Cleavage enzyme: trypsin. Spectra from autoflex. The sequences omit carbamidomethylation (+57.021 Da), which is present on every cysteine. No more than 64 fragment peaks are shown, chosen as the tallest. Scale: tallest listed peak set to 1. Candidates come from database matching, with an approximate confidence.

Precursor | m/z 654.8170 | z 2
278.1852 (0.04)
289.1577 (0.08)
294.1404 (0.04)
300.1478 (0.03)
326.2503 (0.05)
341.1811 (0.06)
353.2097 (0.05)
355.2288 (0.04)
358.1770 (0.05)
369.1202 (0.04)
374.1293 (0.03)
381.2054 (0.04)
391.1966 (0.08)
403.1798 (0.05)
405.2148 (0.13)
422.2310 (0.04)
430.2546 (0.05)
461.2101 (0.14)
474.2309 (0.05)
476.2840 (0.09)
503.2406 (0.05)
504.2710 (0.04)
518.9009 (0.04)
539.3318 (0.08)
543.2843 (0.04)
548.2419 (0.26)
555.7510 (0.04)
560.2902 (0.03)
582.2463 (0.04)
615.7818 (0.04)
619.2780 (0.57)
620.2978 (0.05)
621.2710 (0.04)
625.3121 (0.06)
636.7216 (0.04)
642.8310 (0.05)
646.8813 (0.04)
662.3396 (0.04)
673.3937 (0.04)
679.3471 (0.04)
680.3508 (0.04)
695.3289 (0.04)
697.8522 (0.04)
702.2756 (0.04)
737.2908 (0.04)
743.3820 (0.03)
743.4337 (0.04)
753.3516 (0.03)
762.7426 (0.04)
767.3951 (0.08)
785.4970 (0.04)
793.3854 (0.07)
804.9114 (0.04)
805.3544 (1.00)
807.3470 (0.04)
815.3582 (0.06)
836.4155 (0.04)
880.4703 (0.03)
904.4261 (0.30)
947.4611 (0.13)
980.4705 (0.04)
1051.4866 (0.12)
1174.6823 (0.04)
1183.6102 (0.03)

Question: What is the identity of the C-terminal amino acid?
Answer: Arginine [R].

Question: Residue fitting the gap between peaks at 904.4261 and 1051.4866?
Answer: Taking the difference yields 147.0605, in agreement with phenylalanine (F), residue mass 147.0684.

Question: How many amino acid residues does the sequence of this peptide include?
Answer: 13 residues in total.

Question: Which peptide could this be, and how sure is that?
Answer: GSIFVWASGN[+0.9840]GGR (confidence 0.95)

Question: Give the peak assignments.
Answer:
289.1577  y3
403.1798  y8(2+)
405.2148  b4
461.2101  y5
548.2419  y6
619.2780  y7
743.3820  b7-18
805.3544  y8
904.4261  y9
1051.4866  y10

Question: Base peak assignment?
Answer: The peak at m/z 805.3544 is y8: the last 8 residues (WASGNGGR), charge 1+.